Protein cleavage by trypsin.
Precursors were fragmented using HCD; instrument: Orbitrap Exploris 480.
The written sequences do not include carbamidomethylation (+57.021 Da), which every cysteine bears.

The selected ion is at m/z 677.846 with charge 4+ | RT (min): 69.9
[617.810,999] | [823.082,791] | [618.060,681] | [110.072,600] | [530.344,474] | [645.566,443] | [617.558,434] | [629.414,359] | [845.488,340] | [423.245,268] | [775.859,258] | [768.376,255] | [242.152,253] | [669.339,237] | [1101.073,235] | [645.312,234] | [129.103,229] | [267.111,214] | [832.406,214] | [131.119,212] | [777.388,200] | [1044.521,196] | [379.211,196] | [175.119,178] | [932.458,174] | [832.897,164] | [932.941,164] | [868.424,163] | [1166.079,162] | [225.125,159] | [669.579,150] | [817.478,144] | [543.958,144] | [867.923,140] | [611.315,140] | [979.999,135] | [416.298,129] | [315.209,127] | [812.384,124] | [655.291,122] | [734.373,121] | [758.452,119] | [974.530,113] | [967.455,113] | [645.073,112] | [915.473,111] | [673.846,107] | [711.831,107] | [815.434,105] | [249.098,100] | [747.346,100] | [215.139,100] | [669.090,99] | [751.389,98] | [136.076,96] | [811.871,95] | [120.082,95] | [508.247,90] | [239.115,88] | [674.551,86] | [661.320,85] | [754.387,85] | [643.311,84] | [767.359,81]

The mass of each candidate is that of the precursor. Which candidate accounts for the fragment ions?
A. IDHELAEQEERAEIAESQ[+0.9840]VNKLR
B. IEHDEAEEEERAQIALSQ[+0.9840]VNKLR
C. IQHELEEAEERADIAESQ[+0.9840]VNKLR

Candidate C, IQHELEEAEERADIAESQ[+0.9840]VNKLR. Match counts for b and y ions: 13 for A, 9 for B and 25 for C.

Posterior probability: 98%
Peak identities: 175.119 (y1) | 416.298 (y3) | 530.344 (y4) | 629.414 (y5) | 315.209 (y5++) | 758.452 (y6) | 845.488 (y7) | 423.245 (y7++) | 974.530 (y8) | 815.434 (y14++) | 543.958 (y14+++) | 915.473 (y16++) | 979.999 (y17++) | 1044.521 (y18++) | 1101.073 (y19++) | 734.373 (y19+++) | 777.388 (y20+++) | 823.082 (y21+++) | 617.558 (y21++++) | 242.152 (b2) | 379.211 (b3) | 508.247 (b4) | 775.859 (b13++) | 832.406 (b14++) | 867.923 (b15++) | 932.458 (b16++) | 225.125 (b2-NH3) | 767.359 (b13-NH3++) | 967.455 (b17-NH3++) | 239.115 (internal HE-CO) | 249.098 (internal HE-H2O) | 267.111 (internal HE) | 110.072 (immonium H) | 617.810 (y21++++ isotope) | 618.060 (y21++++ 2nd isotope) | 868.424 (b15++ isotope)